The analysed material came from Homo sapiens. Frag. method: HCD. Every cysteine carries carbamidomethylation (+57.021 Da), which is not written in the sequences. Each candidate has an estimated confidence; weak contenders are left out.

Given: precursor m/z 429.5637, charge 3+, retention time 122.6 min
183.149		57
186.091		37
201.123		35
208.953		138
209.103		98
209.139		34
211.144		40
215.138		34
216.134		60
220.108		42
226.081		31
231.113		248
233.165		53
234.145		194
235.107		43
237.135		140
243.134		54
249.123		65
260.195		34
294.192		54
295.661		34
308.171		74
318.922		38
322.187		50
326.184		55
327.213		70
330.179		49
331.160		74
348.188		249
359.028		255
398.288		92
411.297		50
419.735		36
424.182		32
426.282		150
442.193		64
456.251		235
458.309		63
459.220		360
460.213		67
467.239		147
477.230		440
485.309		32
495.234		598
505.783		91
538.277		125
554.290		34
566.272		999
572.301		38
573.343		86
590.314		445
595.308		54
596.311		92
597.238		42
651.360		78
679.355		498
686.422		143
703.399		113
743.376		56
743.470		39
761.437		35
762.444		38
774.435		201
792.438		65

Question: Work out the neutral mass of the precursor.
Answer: The calculation (m/z − 1.00728) × 3 returns 1285.669 Da.

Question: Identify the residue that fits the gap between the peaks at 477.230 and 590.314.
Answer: The gap equals 113.084 and corresponds to leucine or isoleucine (L/I), which has a residue mass of 113.084.

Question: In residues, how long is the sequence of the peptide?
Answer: Length: 11 residues.

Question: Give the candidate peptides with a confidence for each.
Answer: EFVHALLENSK, very strong, 99%

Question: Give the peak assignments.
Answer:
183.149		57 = ?
186.091		37 = ?
201.123		35 = ?
208.953		138 = ?
209.103		98 = HA internal
209.139		34 = VH-CO internal
211.144		40 = ?
215.138		34 = LE-CO internal
216.134		60 = y2-H2O
220.108		42 = ?
226.081		31 = ?
231.113		248 = ?
233.165		53 = ?
234.145		194 = y2
235.107		43 = ?
237.135		140 = VH internal
243.134		54 = LE internal
249.123		65 = a2
260.195		34 = ?
294.192		54 = ?
295.661		34 = y5^2+
308.171		74 = VHA internal
318.922		38 = ?
322.187		50 = HAL internal
326.184		55 = ?
327.213		70 = ?
330.179		49 = y3-H2O
331.160		74 = y3-NH3
348.188		249 = y3
359.028		255 = ?
398.288		92 = ?
411.297		50 = ?
419.735		36 = ?
424.182		32 = ?
426.282		150 = ?
442.193		64 = ?
456.251		235 = y8^2+
458.309		63 = ?
459.220		360 = y4-H2O
460.213		67 = ?
467.239		147 = ?
477.230		440 = y4
485.309		32 = ?
495.234		598 = b4-H2O
505.783		91 = y9^2+
538.277		125 = ?
554.290		34 = ?
566.272		999 = b5-H2O
572.301		38 = y5-H2O
573.343		86 = ?
590.314		445 = y5
595.308		54 = ?
596.311		92 = ?
597.238		42 = ?
651.360		78 = ?
679.355		498 = b6-H2O
686.422		143 = ?
703.399		113 = y6
743.376		56 = ?
743.470		39 = ?
761.437		35 = ?
762.444		38 = ?
774.435		201 = y7
792.438		65 = b7-H2O